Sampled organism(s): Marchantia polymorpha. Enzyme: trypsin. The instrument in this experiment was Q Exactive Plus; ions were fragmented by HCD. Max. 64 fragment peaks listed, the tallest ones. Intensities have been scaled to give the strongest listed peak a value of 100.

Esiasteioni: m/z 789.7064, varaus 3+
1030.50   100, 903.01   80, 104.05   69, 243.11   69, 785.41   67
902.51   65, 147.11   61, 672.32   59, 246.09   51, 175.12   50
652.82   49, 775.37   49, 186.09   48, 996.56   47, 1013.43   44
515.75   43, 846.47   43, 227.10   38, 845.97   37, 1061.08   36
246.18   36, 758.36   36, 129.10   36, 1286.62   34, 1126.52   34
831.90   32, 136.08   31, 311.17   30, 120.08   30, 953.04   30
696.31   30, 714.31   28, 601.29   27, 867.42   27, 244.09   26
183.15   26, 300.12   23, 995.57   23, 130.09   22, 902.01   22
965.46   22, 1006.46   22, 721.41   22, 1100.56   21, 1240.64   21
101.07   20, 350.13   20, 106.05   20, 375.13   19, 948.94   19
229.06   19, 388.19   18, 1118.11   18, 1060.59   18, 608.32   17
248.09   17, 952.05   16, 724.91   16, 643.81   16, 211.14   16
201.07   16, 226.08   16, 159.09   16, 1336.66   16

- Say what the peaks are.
  101.07: Q immonium, 104.05: M immonium, 120.08: F immonium, 136.08: Y immonium, 175.12: y1, 186.09: b2, 226.08: b3-NH3, 243.11: b3, 350.13: internal-DYA, 608.32: y6-CH4SO, 643.81: y12 2+, 672.32: y6, 721.41: y7-CH4SO, 758.36: y14 2+, 785.41: y7, 831.90: y15 2+, 867.42: y16 2+, 1006.46: y18 2+, 1100.56: y10, 1286.62: y12

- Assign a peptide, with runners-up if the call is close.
  - ANGLDYAFTQGEDTVLAAM(+15.99)AHR	very high